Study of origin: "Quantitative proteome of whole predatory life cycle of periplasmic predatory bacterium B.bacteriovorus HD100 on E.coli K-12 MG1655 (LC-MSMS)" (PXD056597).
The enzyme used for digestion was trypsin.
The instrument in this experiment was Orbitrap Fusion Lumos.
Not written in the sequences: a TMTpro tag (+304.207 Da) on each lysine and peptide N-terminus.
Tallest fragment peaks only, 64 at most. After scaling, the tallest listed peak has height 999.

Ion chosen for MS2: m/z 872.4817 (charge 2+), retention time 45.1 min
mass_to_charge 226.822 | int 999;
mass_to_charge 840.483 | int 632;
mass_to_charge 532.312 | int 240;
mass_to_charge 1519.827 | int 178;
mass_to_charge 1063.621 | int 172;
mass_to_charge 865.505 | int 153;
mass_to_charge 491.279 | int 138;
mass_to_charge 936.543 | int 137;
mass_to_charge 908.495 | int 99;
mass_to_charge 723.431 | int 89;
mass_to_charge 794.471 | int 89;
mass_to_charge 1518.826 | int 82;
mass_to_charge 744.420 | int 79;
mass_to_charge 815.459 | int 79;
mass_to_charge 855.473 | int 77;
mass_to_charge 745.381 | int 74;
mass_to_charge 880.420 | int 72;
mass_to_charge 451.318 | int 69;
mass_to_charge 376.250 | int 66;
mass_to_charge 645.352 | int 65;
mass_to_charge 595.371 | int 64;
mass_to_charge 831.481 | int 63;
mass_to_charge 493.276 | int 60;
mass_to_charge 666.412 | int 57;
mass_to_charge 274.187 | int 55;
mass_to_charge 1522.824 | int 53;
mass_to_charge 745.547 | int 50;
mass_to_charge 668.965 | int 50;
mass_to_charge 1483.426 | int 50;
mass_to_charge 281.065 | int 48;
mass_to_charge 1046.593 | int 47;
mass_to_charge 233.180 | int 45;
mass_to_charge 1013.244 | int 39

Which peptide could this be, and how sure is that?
{"ADM[Oxidation]AVAAAGAGSK": 0.99}

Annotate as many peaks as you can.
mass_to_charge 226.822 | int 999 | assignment ?;
mass_to_charge 840.483 | int 632 | assignment prec-CH4SO^2;
mass_to_charge 532.312 | int 240 | assignment ?;
mass_to_charge 1519.827 | int 178 | assignment ?;
mass_to_charge 1063.621 | int 172 | assignment ?;
mass_to_charge 865.505 | int 153 | assignment y7;
mass_to_charge 491.279 | int 138 | assignment b2;
mass_to_charge 936.543 | int 137 | assignment y8;
mass_to_charge 908.495 | int 99 | assignment ?;
mass_to_charge 723.431 | int 89 | assignment y5;
mass_to_charge 794.471 | int 89 | assignment y6;
mass_to_charge 1518.826 | int 82 | assignment ?;
mass_to_charge 744.420 | int 79 | assignment b5-CH4SO;
mass_to_charge 815.459 | int 79 | assignment b6-CH4SO;
mass_to_charge 855.473 | int 77 | assignment ?;
mass_to_charge 745.381 | int 74 | assignment ?;
mass_to_charge 880.420 | int 72 | assignment ?;
mass_to_charge 451.318 | int 69 | assignment y1;
mass_to_charge 376.250 | int 66 | assignment b1;
mass_to_charge 645.352 | int 65 | assignment b4-CH4SO;
mass_to_charge 595.371 | int 64 | assignment y3;
mass_to_charge 831.481 | int 63 | assignment ?;
mass_to_charge 493.276 | int 60 | assignment ?;
mass_to_charge 666.412 | int 57 | assignment y4;
mass_to_charge 274.187 | int 55 | assignment ?;
mass_to_charge 1522.824 | int 53 | assignment ?;
mass_to_charge 745.547 | int 50 | assignment ?;
mass_to_charge 668.965 | int 50 | assignment ?;
mass_to_charge 1483.426 | int 50 | assignment ?;
mass_to_charge 281.065 | int 48 | assignment ?;
mass_to_charge 1046.593 | int 47 | assignment ?;
mass_to_charge 233.180 | int 45 | assignment ?;
mass_to_charge 1013.244 | int 39 | assignment ?

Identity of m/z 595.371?
m/z 595.371 is labelled y3, which refers to the last 3 residues (GSK), charge 1+.

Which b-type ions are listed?
b1 and b2.

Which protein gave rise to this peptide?
Polyhydroxyalkanoic acid system protein (Bd3312, Q6MI58), residues 58 to 70.

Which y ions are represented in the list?
y1, y3, y4, y5, y6, y7 and y8.